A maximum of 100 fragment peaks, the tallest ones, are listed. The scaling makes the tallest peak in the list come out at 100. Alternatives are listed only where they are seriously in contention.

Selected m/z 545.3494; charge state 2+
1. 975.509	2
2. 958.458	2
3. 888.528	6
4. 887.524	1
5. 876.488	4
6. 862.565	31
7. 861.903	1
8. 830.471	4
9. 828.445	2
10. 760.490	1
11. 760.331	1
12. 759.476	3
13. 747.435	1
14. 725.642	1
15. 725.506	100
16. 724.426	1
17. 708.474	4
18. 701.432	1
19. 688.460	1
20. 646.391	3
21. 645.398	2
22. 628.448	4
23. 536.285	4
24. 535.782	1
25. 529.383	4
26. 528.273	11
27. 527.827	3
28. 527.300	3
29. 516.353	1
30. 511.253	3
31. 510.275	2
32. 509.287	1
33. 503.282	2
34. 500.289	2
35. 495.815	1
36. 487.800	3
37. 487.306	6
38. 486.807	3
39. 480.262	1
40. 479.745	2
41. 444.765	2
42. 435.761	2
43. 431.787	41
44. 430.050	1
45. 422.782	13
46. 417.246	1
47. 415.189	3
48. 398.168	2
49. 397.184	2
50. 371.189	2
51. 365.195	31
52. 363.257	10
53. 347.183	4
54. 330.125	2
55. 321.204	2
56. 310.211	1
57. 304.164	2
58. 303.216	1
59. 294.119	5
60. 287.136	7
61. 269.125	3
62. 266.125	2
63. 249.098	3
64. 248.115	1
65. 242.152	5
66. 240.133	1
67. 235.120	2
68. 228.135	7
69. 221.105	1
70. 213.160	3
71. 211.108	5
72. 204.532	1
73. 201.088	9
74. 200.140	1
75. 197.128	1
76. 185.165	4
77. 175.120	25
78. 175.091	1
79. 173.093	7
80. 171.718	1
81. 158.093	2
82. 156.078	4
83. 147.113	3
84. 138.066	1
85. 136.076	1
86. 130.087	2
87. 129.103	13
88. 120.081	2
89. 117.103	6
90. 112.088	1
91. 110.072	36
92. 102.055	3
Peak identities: y1 175.120; y2 303.216; y4 529.383; y5 628.448; y6 725.506; y6++ 363.257; y7 862.565; y7++ 431.787; y8++ 495.815; b2 228.135; b3 365.195; y1-NH3 158.093; y6-NH3 708.474; y8-NH3++ 487.306; b2-NH3 211.108; b3-H2O 347.183; a2 200.140; internal VL-CO 185.165; internal PV 197.128; internal VL 213.160; internal HP 235.120; internal QH 266.125; imm H 110.072; imm R-NH3 112.088
Top candidate: VQHPVLLKR (firm)
Elemental formula: C50H88N16O11
Error: +2.2 ppm
Order not fixed by the main ion series: none

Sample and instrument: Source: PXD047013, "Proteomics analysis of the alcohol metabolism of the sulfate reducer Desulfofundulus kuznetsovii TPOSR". In terms of species, the sample is from Desulfofundulus sp. TPOSR. The peptides result from digestion with trypsin. For these measurements the instrument was Orbitrap Exploris 480 and fragmentation was done by HCD.